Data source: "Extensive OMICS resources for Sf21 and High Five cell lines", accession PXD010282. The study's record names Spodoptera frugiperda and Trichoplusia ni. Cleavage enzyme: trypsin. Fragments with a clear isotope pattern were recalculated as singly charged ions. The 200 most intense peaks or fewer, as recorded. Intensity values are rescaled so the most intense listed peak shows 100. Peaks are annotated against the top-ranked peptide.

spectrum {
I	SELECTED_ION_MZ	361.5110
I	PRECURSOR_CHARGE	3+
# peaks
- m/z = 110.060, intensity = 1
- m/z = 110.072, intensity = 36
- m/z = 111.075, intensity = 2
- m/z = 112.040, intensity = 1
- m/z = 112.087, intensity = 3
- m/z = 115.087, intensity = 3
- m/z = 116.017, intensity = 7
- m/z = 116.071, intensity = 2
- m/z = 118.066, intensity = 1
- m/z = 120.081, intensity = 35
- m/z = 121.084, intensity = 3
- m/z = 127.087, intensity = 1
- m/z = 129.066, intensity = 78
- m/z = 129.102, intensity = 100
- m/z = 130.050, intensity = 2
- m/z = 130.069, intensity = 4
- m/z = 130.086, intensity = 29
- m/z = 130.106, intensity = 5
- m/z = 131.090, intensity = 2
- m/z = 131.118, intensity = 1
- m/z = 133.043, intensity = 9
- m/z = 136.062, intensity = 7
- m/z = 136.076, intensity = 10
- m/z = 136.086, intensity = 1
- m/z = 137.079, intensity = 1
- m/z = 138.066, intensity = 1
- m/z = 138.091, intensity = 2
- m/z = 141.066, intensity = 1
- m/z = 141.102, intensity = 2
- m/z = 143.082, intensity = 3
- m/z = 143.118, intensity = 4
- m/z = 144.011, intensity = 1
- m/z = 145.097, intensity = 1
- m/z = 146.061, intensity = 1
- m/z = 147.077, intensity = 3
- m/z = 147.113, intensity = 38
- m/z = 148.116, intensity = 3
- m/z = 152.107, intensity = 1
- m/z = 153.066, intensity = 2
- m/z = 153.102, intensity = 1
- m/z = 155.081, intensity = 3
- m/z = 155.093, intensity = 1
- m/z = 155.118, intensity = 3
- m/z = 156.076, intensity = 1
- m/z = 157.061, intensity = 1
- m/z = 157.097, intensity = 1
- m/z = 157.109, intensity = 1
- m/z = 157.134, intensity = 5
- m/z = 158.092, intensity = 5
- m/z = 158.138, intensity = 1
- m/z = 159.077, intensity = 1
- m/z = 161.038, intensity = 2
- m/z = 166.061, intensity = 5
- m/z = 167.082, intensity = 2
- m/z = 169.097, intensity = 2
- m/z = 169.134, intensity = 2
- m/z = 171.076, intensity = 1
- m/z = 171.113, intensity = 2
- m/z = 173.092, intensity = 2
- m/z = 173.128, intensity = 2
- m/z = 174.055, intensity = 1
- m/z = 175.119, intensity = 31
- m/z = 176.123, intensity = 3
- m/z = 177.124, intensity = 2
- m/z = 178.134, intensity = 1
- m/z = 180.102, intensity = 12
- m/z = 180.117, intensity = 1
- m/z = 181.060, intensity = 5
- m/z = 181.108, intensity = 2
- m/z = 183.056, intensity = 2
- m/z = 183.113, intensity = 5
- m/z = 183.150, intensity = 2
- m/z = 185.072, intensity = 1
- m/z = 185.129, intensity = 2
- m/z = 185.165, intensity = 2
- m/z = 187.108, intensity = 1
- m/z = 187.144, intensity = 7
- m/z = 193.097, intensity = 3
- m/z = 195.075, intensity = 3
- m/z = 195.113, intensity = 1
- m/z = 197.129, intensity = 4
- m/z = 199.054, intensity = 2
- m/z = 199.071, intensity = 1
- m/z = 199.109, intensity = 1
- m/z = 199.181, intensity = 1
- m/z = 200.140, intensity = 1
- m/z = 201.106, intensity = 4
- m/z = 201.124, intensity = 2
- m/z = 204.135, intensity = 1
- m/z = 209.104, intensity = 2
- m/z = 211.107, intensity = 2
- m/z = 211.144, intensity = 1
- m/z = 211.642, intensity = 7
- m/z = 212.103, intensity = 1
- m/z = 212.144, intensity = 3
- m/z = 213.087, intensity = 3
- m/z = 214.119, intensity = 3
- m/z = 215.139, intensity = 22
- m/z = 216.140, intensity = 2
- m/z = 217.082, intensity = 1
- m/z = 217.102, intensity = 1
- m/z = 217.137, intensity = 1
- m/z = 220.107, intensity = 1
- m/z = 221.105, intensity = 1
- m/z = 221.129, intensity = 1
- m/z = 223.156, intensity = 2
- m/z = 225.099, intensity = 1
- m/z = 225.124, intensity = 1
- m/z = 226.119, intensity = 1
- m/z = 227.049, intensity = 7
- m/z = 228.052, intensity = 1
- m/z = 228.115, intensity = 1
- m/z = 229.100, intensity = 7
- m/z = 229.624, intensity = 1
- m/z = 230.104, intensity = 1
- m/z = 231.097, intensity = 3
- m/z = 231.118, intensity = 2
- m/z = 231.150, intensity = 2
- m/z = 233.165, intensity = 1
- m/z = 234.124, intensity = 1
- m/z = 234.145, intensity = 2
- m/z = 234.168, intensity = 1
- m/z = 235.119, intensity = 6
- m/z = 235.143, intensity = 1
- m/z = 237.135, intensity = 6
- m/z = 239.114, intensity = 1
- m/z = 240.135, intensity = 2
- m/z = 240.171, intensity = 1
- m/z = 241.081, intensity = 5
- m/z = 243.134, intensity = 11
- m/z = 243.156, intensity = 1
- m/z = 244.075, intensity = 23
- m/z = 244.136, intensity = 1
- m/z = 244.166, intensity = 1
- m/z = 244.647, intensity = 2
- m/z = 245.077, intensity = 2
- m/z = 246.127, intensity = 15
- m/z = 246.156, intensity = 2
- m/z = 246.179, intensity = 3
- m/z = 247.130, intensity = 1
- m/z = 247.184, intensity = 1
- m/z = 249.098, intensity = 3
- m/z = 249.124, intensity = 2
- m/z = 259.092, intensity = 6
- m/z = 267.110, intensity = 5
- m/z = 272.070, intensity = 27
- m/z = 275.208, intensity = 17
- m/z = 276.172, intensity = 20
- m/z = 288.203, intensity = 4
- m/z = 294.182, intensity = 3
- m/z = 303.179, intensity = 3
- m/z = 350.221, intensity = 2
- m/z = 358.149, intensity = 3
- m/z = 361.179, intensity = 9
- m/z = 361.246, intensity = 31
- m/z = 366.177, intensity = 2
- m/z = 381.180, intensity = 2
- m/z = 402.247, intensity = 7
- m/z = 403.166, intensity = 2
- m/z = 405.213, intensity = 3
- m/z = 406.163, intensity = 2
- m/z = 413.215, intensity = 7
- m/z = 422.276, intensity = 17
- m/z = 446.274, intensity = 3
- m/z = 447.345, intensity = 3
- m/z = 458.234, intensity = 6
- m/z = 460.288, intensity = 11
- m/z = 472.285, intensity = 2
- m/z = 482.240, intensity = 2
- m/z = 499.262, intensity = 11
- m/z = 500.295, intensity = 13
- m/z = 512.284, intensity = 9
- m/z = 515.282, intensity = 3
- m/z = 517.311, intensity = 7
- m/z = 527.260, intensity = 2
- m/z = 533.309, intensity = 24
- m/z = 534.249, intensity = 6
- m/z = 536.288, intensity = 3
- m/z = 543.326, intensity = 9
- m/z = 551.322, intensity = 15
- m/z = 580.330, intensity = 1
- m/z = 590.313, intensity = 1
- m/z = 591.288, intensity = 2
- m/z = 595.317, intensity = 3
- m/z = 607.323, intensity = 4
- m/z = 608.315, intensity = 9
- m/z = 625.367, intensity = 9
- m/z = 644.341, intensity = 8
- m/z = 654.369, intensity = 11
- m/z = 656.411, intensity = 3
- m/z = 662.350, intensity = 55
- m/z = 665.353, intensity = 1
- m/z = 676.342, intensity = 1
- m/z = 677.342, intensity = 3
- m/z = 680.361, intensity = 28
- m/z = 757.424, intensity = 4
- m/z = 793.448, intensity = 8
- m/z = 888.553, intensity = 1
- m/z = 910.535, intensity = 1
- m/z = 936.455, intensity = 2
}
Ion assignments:
147.113 → y1 +K
275.208 → y2 +K
422.276 → y3 +F
211.642 → y3²⁺
551.322 → y4 +E
680.361 → y5 +E
793.448 → y6 +L
403.166 → b3 +EC(+57.02)L
129.102 → y1-H2O
130.086 → y1-NH3
533.309 → y4-H2O
662.350 → y5-H2O
936.455 → y7-NH3
272.070 → b2-H2O
405.213 → int. EFK
406.163 → int. EEF
120.081 → F immonium
133.043 → C(cam) immonium
121.084 → F immonium M+1
131.090 → y1-NH3 M+1
148.116 → y1 M+1
212.144 → y3²⁺ M+1
Possible sequences:
#1 EC(+57.02)LEEFKK (prob. 99%)
Modifications: carbamidomethylation on C2
Theoretical neutral mass: 1081.5114 Da
Mass error: -0.2 ppm
Bonds covered: 6 of 7
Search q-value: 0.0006
Neutral mass: 1081.511 Da
Order not shown by the fragments: E1-C2